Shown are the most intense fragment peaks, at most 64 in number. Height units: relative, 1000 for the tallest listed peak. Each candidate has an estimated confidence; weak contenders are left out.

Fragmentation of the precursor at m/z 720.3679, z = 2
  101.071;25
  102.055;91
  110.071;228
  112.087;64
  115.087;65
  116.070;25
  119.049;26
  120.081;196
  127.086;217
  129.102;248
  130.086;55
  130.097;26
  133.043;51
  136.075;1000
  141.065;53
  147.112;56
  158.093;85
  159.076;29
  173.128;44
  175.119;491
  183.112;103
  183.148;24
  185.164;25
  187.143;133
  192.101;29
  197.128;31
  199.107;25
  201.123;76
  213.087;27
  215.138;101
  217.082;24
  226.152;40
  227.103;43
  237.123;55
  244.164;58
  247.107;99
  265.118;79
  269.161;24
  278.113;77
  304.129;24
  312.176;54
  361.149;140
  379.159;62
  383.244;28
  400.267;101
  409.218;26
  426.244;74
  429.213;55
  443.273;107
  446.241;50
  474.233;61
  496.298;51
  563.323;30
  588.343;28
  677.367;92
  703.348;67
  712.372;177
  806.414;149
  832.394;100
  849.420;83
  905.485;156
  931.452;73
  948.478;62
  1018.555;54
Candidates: not identified
Measured neutral mass: 1438.721 Da

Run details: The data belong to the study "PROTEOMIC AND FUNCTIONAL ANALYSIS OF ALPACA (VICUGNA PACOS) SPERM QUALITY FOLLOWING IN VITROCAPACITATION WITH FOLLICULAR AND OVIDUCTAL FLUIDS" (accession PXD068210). The biological material was derived from Vicugna pacos. Conditions of this sample: material: follicular fluid; time: preovulatory (7-9 mm follicles). Protease for the digest: trypsin. Instrument used: Q Exactive. Fragmentation used: HCD.